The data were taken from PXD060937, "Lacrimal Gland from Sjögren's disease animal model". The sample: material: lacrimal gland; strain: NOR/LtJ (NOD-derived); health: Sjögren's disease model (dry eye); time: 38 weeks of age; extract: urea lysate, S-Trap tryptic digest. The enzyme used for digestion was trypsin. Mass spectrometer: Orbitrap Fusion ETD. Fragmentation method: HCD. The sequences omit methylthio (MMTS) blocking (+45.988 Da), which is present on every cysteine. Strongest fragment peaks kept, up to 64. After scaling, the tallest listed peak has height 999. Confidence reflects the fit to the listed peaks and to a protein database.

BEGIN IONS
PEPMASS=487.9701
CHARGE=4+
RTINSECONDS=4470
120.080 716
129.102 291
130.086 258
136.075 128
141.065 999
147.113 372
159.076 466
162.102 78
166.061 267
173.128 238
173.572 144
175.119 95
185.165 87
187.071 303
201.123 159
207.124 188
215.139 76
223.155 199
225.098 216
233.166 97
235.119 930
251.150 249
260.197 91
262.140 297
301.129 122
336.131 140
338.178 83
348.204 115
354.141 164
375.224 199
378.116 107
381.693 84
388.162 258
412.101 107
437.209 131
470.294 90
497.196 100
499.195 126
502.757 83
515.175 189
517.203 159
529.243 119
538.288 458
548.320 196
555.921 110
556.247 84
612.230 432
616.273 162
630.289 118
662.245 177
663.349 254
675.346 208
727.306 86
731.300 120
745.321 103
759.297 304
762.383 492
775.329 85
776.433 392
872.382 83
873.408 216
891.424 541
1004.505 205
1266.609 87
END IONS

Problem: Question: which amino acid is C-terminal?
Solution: K (lysine).

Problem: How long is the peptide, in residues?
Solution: Length: 16 residues.

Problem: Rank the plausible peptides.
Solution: ADPHLCDFLESHYLDK 99%

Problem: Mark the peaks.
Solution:
m/z 147.113: y1
m/z 262.140: y2
m/z 375.224: y3
m/z 538.288: y4
m/z 675.346: y5
m/z 338.178: y5^2
m/z 762.383: y6
m/z 381.693: y6^2
m/z 891.424: y7
m/z 1004.505: y8
m/z 502.757: y8^2
m/z 1266.609: y10
m/z 555.921: y13^3
m/z 187.071: b2
m/z 129.102: y1-H2O
m/z 130.086: y1-NH3
m/z 873.408: y7-H2O
m/z 437.209: y7-H2O^2
m/z 159.076: a2
m/z 336.131: int ESH-H2O
m/z 348.204: int PHL
m/z 354.141: int ESH
m/z 378.116: int LCD
m/z 388.162: int SHY
m/z 412.101: int CDF
m/z 515.175: int HLCD
m/z 517.203: int ESHY
m/z 529.243: int HYLD
m/z 612.230: int PHLCD
m/z 759.297: int PHLCDF
m/z 120.080: Imm-F
m/z 136.075: Imm-Y

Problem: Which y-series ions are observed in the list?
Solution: y1, y2, y3, y4, y5, y6, y7, y8, y10 and y13.

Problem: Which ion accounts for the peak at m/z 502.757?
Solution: The peak at m/z 502.757 belongs to y8^2, i.e. the last 8 residues (LESHYLDK), charge 2+.

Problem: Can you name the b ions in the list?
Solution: b2.